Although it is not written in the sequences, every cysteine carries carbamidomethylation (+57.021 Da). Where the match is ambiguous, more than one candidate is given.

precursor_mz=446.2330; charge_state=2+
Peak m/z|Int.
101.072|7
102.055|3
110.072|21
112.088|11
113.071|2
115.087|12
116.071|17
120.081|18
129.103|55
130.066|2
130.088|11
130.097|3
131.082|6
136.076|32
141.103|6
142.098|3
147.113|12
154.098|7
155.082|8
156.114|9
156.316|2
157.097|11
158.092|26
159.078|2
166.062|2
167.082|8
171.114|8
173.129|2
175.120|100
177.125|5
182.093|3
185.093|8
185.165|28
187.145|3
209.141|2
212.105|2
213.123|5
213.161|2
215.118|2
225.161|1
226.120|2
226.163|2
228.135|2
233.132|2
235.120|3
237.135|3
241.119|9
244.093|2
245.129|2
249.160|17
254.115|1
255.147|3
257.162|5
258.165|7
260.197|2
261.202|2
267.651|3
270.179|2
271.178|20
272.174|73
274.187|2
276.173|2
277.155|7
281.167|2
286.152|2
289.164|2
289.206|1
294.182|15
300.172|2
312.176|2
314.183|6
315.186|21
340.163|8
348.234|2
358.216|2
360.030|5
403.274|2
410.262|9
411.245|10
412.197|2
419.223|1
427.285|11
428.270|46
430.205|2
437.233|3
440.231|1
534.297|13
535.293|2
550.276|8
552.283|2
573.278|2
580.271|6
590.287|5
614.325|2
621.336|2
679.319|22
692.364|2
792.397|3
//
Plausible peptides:
- VIENFNR (0.85)
- another sequence or form (0.15)
PTMs: none; Calculated mass: 890.4610 Da; Error: -10.7 ppm; Intensity explained: 27%; Bonds covered: 5 of 6; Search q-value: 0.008; Protein: Acyl-CoA dehydrogenase (acd-2, Q1K6J3)
Fragment annotation:
| m/z | ion |
|---|---|
| 175.120 | y1 |
| 185.165 | a2 |
| 158.092 | y1-NH3 |
| 679.319 | y5 |
| 120.081 | Imm-F |
| 112.088 | Imm-R-NH3 |
| 340.163 | y5++ |
| 550.276 | y4 |
| 102.055 | Imm-E |
| 792.397 | y6 |
| 437.233 | prec-H2O++ |
| 213.161 | b2 |
| 289.164 | y2 |

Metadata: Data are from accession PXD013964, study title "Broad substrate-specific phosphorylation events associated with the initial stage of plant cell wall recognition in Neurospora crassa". Species of origin: Neurospora crassa. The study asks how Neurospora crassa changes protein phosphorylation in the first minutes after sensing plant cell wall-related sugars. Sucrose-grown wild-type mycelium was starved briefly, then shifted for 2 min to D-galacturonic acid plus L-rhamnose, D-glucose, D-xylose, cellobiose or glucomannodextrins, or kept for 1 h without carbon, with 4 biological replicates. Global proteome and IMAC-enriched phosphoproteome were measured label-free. The peptides come from proteins digested with trypsin. Source instrument: Q Exactive.